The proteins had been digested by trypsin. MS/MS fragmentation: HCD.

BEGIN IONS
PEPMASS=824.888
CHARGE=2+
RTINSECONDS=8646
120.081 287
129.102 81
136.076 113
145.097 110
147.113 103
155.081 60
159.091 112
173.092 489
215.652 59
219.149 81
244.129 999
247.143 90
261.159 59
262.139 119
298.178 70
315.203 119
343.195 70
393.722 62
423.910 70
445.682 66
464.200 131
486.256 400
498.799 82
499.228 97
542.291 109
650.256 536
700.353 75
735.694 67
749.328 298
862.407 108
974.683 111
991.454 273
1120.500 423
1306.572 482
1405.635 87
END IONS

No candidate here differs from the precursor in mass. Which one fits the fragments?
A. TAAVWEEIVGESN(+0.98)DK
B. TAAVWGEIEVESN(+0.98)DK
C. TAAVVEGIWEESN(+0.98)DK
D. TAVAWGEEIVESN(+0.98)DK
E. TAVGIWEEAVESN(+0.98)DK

Answer: A
The number of matched b and y ions is 13 for A, 9 for B, 8 for C, 7 for D and 4 for E.

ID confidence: 99%
Fragment annotation:
147.113 y1
262.139 y2
464.200 y4
650.256 y6
749.328 y7
862.407 y8
991.454 y9
1120.500 y10
1306.572 y11
1405.635 y12
173.092 b2
244.129 b3
343.195 b4
129.102 y1-H2O
155.081 b2-H2O
145.097 a2
315.203 a4
159.091 immonium W